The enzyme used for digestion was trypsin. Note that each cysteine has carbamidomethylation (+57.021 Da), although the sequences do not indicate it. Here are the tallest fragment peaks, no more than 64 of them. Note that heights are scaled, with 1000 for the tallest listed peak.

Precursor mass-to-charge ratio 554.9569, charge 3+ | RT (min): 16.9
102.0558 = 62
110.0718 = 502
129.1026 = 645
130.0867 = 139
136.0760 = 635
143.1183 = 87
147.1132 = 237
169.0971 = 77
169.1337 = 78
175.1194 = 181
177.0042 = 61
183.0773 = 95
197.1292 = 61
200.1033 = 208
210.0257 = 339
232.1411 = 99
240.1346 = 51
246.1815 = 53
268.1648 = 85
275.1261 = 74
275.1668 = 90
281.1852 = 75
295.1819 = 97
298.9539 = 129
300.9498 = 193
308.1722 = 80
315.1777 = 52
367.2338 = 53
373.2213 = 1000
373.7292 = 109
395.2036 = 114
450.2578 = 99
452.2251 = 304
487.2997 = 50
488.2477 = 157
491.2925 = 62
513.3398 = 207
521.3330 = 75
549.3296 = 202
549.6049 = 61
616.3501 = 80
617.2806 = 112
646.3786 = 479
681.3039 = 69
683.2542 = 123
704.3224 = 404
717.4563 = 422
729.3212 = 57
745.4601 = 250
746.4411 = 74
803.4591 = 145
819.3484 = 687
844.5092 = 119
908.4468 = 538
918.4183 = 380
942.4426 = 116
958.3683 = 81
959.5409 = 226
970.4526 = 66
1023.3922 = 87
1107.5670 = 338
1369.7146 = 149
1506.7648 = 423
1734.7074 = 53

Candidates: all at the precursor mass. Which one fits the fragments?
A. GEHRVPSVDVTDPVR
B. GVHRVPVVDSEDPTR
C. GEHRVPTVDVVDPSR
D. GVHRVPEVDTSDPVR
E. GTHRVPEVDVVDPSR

Answer: B (GVHRVPVVDSEDPTR).

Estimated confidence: 99%
Annotated peaks: Imm-E at 102.0558 | Imm-H at 110.0718 | a2 at 129.1026 | VP-CO internal at 169.1337 | y1 at 175.1194 | VP internal at 197.1292 | b5++ at 275.1668 | b6-NH3++ at 315.1777 | y3 at 373.2213 | b4 at 450.2578 | y4 at 488.2477 | a5 at 521.3330 | b5 at 549.3296 | b6 at 646.3786 | y6 at 704.3224 | y7 at 819.3484 | b8 at 844.5092 | y8 at 918.4183 | b9 at 959.5409 | y12 at 1369.7146 | y13 at 1506.7648